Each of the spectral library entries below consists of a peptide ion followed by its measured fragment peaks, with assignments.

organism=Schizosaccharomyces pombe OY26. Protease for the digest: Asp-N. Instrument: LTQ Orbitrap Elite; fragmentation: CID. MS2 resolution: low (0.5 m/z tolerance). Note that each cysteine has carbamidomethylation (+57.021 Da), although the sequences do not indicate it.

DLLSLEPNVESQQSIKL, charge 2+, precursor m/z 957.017
-----
> 1242.69/100 y11
> 1243.69/67 y11 iso1
> 1372.72/18
> 1275.62/17
> 1371.71/16 y12
> 671.38/16 b6
> 1653.86/16 b15
> 1654.90/14 b15 iso1
> 999.93/12
> 540.38/11
> 622.19/11 y11²⁺
> 653.30/10 b6-H2O
> 803.40/10 y7
> 1636.86/8 b15-NH3
> 1244.77/8
> 411.15/8 b4-H2O
> 524.35/8 b5-H2O
> 1185.65/7
> 1127.53/7 y10-H2O
> 1635.93/6 b15-H2O
> 1571.79/6 y14
> 914.52/6 y8-H2O
> 1031.77/6
> 672.49/6 b6 iso1
> 915.65/6
> 921.97/6
> 1225.67/5 y11-NH3
> 1066.41/5
> 460.27/5 y4
> 1110.51/5 b10
> 1139.08/5
> 1111.66/5
> 1485.91/5
> 1067.11/5
> 1081.64/5
> 983.84/5
> 1051.24/5
> 699.31/5
> 1024.93/4
> 787.63/4
> 804.40/4 y7 iso1
> 625.51/4
> 786.83/4
> 930.89/4
> 1011.25/4
> 981.53/4 b9
> 1048.53/4
> 1003.00/4
> 882.82/4
> 616.21/4
> 1085.63/4
> 1299.93/4
> 654.47/4 b6-H2O iso1
> 745.41/4
> 1454.75/4
> 904.26/4
> 920.94/4
> 1089.39/4
> 1484.80/4 y13
> 686.90/4
> 1065.52/4
> 1177.68/3
> 889.13/3
> 1079.38/3
-----
How sure: 0.99

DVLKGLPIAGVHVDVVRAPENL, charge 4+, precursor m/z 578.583
-----
> 727.87/100 b21³⁺
> 689.78/24 b20³⁺
> 661.46/17
> 700.19/17 y20³⁺
> 694.65/13
> 730.30/12 y14-NH3²⁺
> 651.34/6
> 626.38/6 b6
> 721.79/5
> 738.82/4
> 699.56/4
> 707.75/4
> 645.94/4
> 362.67/4
> 529.34/3
> 619.94/3
> 675.06/3
> 525.36/3 y5-H2O
> 729.58/3
> 590.67/3
> 614.42/3
> 727.14/3
> 642.10/2
> 656.81/2
> 650.64/2 b13²⁺
> 673.47/2
> 703.15/2 y13²⁺
> 757.81/2
> 679.07/2
> 187.08/2
> 786.78/2
> 627.48/2 b6 iso1
> 616.22/2
> 607.44/2
> 728.97/2
> 777.80/2
> 658.59/2
> 348.62/1
> 546.18/1
> 836.47/1
> 519.36/1
> 668.89/1
> 774.59/1
> 689.13/1
> 542.02/1
> 682.40/1
> 671.37/1
> 693.68/1
> 636.46/1
> 551.41/1
> 509.39/1
> 620.97/1
-----
How sure: 0.99

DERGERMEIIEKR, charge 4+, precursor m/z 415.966
-----
> 387.45/100
> 502.31/68 b8²⁺
> 558.84/52 b9²⁺
> 432.31/39 y3
> 445.03/27
> 503.07/23
> 427.66/23
> 382.87/22
> 559.58/21
> 303.24/19 y2
> 326.97/18
> 545.43/14 y4
> 369.34/13
> 615.79/13 b10²⁺
> 501.22/13
> 355.13/13
> 175.13/11 y1
> 328.03/10
> 433.37/10 y3 iso1
> 437.92/9 b7²⁺
> 329.78/9
> 458.77/9
> 473.11/9 y11³⁺
> 389.89/8
> 464.02/8
> 372.40/7
> 467.43/7
> 491.83/7
> 380.26/7
> 315.26/7
> 507.94/7
> 359.04/7
> 493.71/6
> 251.20/6
> 557.88/6
> 549.66/6
> 546.48/6 y4 iso1
> 443.69/6
> 392.31/6
> 340.89/5
> 488.63/5
> 471.72/5
> 565.39/5
> 457.11/5
> 388.36/5
> 451.82/5
> 482.34/5
> 343.34/5
> 378.69/5
> 389.08/5
> 474.30/4
> 680.16/4
> 544.73/4
> 423.32/4
> 386.12/4
> 442.40/4
> 223.17/4
> 460.97/4
> 434.50/4
> 304.24/4
> 430.33/4
> 529.32/4
> 363.76/4
> 510.63/4
-----
How sure: 0.99

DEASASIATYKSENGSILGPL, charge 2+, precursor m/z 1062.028
-----
> 1748.94/100
> 960.92/77
> 1373.70/75
> 1226.68/64
> 1004.50/59 y20²⁺
> 1225.61/55
> 938.71/54
> 1155.66/53
> 1012.56/52
> 1747.91/51
> 1114.67/47 y11
> 910.89/47
> 1611.83/44 b16
> 1032.59/43
> 1154.57/43
> 874.78/43
> 825.33/42
> 1449.72/40 y14
> 375.16/40
> 826.49/37
> 1896.03/37
> 972.74/37
> 1372.79/37
> 958.97/37
> 1371.60/36
> 1005.16/36
> 1749.99/35
> 1837.95/35 b18
> 1536.90/34
> 1277.75/34 y12
> 1467.58/34 b14
> 1156.71/34
> 780.71/33
> 1724.80/31 b17
> 973.59/30
> 1000.29/30
> 901.67/29
> 1113.89/29
> 1725.78/29 b17 iso1
> 1535.81/28
> 964.06/28
> 998.64/27
> 779.62/27
> 854.87/27
> 1027.21/26
> 1124.35/26
> 1278.60/26 y12 iso1
> 1839.11/26 b18 iso1
> 986.57/26 y10
> 1224.60/26 b12
> 851.63/25
> 696.41/25
> 919.69/25 b18²⁺
> 1613.01/24 b16 iso1
> 991.59/24 b10-H2O
> 1610.89/24
> 1252.22/24
> 1168.04/24
> 1097.06/24
> 937.54/23
> 1033.83/23
> 1031.38/22
> 1450.73/22
> 1237.26/22
-----
How sure: 0.99